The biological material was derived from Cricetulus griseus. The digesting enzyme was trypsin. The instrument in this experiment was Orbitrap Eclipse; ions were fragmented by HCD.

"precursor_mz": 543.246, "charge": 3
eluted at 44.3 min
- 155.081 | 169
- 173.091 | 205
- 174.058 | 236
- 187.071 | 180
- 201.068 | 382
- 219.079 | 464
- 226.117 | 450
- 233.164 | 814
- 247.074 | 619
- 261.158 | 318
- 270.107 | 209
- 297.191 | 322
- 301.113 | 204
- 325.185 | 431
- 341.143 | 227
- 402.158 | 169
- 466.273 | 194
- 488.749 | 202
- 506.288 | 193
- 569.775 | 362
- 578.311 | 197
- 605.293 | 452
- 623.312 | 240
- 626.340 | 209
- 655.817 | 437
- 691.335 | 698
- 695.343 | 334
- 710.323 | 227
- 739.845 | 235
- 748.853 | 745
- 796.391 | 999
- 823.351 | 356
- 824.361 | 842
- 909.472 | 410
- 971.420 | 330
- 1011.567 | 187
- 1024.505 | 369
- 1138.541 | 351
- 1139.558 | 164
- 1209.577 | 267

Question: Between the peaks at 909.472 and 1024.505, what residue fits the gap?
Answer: Gap: 115.033 | Match: aspartate (D) | Residue mass: 115.027

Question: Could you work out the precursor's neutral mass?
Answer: 1626.716 Da; that is (m/z − 1.00728) times 3.

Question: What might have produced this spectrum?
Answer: MDATANDITNDRYK
Estimated confidence: very high
Next best: none close

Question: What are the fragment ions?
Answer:
mz,ion
155.08,AT-H2O internal
173.09,AT internal
187.07,DA internal
219.08,a2
247.07,b2
301.11,AND internal
402.16,TAND internal
466.27,y3
569.78,y9²⁺
605.29,y10²⁺
655.82,y11²⁺
691.34,y12²⁺
695.34,y5
739.85,y13-H2O²⁺
748.85,y13²⁺
796.39,y6
909.47,y7
1024.51,y8
1138.54,y9
1209.58,y10

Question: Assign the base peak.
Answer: m/z 796.391 represents y6, namely the last 6 residues (TNDRYK), charge 1+.

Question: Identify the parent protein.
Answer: Protein disulfide-isomerase (H671_8g19557, A0A061HWS2), residues 1308 to 1321; number of other genes with the same peptide: 1.